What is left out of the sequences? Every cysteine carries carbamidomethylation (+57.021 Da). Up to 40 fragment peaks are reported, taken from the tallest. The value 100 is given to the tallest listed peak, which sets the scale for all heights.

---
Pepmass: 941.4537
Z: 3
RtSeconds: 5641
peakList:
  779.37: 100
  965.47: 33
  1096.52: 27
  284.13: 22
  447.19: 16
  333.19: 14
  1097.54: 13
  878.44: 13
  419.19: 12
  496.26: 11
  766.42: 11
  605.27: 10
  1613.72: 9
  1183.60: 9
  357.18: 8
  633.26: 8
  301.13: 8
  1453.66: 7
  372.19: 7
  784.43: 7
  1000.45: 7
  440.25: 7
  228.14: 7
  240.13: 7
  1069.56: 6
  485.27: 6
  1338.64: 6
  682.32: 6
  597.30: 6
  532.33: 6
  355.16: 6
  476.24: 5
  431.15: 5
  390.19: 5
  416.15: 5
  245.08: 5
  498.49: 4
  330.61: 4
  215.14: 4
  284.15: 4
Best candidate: GSINLEGLGEVNWDELMSVPADYWK, 99%
Formula: C127H188N30O41S | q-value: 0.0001 | Residues the ladder does not order: G1-N4, E6-L8, G9-V11, A21-D22, W24-K25
Ion assignments: y2 333.19 | y3 496.26 | y5 682.32 | y6 779.37 | y6++ 390.19 | y7 878.44 | y8 965.47 | y9 1096.52 | y11 1338.64 | y12 1453.66 | b4 372.19 | b5 485.27 | b8 784.43 | b11 1069.56 | b12 1183.60 | b15 1613.72 | b3-H2O 240.13 | b4-NH3 355.16 | b8-H2O 766.42 | internal-IN 228.14 | internal-DE 245.08 | internal-PAD 284.13 | internal-NW 301.13 | internal-NLE 357.18 | internal-NWD 416.15 | internal-PADY 447.19

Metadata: The protease here was trypsin. The method of fragmentation was HCD.